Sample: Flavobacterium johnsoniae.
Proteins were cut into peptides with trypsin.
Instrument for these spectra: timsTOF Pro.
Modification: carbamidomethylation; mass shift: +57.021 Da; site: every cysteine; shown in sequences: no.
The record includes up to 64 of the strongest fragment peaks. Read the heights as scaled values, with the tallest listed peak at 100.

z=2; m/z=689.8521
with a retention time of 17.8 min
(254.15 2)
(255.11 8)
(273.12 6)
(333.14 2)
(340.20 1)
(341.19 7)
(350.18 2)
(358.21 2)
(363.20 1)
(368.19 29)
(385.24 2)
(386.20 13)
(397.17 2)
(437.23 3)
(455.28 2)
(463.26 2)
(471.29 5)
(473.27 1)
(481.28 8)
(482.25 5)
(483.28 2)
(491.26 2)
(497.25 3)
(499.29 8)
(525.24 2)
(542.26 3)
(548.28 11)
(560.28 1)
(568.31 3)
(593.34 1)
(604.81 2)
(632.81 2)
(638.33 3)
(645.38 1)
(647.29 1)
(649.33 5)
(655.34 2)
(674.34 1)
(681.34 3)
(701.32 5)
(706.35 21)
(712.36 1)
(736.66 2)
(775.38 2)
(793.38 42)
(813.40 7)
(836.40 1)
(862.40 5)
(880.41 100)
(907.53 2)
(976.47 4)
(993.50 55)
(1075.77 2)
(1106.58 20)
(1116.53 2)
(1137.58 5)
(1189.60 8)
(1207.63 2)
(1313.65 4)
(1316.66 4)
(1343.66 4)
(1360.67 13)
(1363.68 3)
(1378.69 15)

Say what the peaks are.
363.20 -> y(3) +TSR; 491.26 -> y(4) +Q; 548.28 -> y(5) +G; 649.33 -> y(6) +T; 706.35 -> y(7) +G; 793.38 -> y(8) +S; 880.41 -> y(9) +S; 993.50 -> y(10) +I; 497.25 -> y(10) 2+; 1106.58 -> y(11) +L; 1207.63 -> y(12) +T; 273.12 -> b(3) +NGT; 386.20 -> b(4) +L; 499.29 -> b(5) +I; 775.38 -> y(8)-H2O; 862.40 -> y(9)-H2O; 976.47 -> y(10)-NH3; 255.11 -> b(3)-H2O; 368.19 -> b(4)-H2O; 481.28 -> b(5)-H2O; 568.31 -> b(6)-H2O; 655.34 -> b(7)-H2O; 712.36 -> b(8)-H2O; 358.21 -> a(4); 471.29 -> a(5); 681.34 -> precursor-NH3 2+; 1378.69 -> precursor; 333.14 -> internal SSGT; 385.24 -> internal GTLI

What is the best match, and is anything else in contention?
NGTLISSGTGQTSR
Certainty: 0.99

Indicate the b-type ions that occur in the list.
b3, b4 and b5.

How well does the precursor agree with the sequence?
The m/z calculates to 689.8497, so the error is +3.5 ppm.

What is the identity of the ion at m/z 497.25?
Ion: y(10) 2+. m/z: 497.25. Corresponds to the last 10 residues (ISSGTGQTSR), charge 2+.